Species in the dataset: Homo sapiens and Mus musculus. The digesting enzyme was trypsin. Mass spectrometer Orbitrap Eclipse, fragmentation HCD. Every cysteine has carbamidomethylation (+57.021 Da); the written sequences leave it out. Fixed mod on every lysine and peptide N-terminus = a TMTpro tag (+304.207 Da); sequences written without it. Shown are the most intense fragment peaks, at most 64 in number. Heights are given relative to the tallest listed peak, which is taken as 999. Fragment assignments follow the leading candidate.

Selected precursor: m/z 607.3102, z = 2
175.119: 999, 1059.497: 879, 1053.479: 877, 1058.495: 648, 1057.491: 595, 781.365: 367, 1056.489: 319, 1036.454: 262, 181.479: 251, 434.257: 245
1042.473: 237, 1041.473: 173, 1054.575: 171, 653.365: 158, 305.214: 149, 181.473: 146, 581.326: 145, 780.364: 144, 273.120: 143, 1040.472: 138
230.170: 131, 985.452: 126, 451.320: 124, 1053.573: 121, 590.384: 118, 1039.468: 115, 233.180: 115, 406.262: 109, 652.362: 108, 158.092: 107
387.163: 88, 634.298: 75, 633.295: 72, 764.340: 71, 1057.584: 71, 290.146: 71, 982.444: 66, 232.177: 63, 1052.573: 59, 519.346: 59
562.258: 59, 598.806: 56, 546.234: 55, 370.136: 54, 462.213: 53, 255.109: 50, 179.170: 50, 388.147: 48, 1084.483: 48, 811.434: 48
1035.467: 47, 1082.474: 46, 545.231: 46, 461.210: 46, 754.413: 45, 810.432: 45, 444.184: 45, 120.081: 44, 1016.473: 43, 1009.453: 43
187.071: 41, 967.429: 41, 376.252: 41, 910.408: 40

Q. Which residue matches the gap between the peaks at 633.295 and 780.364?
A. The separation is 147.069, consistent with phenylalanine (F) at residue mass 147.068.

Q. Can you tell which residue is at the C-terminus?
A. Arginine (R)

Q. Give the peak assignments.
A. 175.119 -> y(1) +R, 290.146 -> y(2) +D, 461.210 -> y(4) +GN, 562.258 -> y(5) +T, 633.295 -> y(6) +A, 780.364 -> y(7) +F, 434.257 -> b(1) +E, 581.326 -> b(2) +F, 652.362 -> b(3) +A, 810.432 -> b(5) +TG, 158.092 -> y(1)-17, 273.120 -> y(2)-17, 387.163 -> y(3)-17, 444.184 -> y(4)-17, 545.231 -> y(5)-17, 406.262 -> a(1), 388.147 -> int. TGND, 120.081 -> imm(F), 305.214 -> intact tag

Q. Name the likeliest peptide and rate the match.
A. EFATGNDR
Confidence: 0.99

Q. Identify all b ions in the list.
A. b1, b2, b3 and b5.

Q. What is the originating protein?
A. 14-3-3 protein epsilon (YWHAE, P62258, Homo sapiens), residues 134 to 141; number of other genes with the same peptide: 1.